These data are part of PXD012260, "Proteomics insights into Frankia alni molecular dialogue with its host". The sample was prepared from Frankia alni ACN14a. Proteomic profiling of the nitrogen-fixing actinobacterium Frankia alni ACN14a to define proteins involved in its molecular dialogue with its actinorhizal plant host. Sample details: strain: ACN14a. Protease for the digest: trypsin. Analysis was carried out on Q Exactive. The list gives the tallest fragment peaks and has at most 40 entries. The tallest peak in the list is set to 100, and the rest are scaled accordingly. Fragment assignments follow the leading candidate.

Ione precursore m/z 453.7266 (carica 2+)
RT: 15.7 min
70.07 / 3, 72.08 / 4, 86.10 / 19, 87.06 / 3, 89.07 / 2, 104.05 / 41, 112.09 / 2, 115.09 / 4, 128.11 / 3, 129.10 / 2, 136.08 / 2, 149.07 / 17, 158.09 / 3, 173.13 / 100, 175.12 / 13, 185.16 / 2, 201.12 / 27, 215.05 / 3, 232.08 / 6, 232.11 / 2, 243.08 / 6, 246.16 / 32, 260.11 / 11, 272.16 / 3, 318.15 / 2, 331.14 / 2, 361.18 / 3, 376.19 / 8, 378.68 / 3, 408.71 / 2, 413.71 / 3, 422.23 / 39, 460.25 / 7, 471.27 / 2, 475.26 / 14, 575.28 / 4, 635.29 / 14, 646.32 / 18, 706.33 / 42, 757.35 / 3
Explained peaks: 175.12 [y1 +R], 376.19 [y3 +NS], 475.26 [y4 +V], 635.29 [y5 +C(+57.02)], 318.15 [y5²⁺], 706.33 [y6 +A], 201.12 [b2 +SI], 272.16 [b3 +A], 158.09 [y1-NH3], 173.13 [a2], 232.08 [int(AC(+57.02))], 72.08 [imm. V], 86.10 [imm. L/I], 87.06 [imm. N], 112.09 [imm. R-NH3]
Top candidate: SIAC(+57.02)VNSR
How sure: 99%
Monoisotopic mass: 905.4389 Da; Intensity explained: 55%; Bonds covered: 5 of 7; Residues whose order the peaks leave open: S1-I2, N6-S7
Probably mixed in: MQADVDAR, charge 2, m/z 453.21; its peaks: 246.16 [y2], 260.11 [b2], 331.14 [b3], 361.18 [y3], 460.25 [y4], 575.28 [y5], 646.32 [y6]